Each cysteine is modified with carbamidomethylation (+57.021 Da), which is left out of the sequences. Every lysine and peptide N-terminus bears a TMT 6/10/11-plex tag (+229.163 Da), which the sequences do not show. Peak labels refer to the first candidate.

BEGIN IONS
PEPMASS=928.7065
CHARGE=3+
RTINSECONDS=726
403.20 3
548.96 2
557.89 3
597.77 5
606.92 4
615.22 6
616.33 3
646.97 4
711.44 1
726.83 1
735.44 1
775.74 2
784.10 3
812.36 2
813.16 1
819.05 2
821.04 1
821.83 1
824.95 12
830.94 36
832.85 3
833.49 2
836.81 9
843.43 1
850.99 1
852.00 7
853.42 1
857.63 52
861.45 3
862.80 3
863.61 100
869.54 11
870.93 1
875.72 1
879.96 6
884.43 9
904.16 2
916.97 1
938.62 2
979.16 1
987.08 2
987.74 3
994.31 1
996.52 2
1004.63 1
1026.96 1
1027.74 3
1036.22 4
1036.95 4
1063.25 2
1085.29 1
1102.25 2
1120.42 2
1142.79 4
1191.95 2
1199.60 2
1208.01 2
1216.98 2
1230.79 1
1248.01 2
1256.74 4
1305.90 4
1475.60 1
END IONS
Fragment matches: y3 403.20; b8-H3PO4(2+) 597.77; y5 615.22; b8(2+) 646.97; b10(2+) 775.74; b11-H3PO4(2+) 784.10; b11(2+) 832.85; y7 869.54; b18-H3PO4(2+) 1142.79; b19(2+) 1248.01; b20-H3PO4(2+) 1256.74
Best match: RTEARS(ph)S(ph)DEENGPPSS(ph)PDLDR - 45%; else RT(ph)EARS(ph)SDEENGPPSS(ph)PDLDR - 20%; else RT(ph)EARSS(ph)DEENGPPSS(ph)PDLDR - 15%; else RTEARS(ph)S(ph)DEENGPPS(ph)SPDLDR - 5%
Positional isomers that this scan does not fully resolve.
Source protein: Proline-rich AKT1 substrate 1 (AKT1S1, Q96B36) | Organism: Homo sapiens

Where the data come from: Sample from Homo sapiens. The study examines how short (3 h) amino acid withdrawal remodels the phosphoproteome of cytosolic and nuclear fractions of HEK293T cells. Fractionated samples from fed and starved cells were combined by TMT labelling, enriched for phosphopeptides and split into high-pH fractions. The peptides come from proteins digested with trypsin. Fragmentation: CID; instrument: Orbitrap Fusion Lumos. Fragment masses are of low resolution, good to about 0.5 m/z.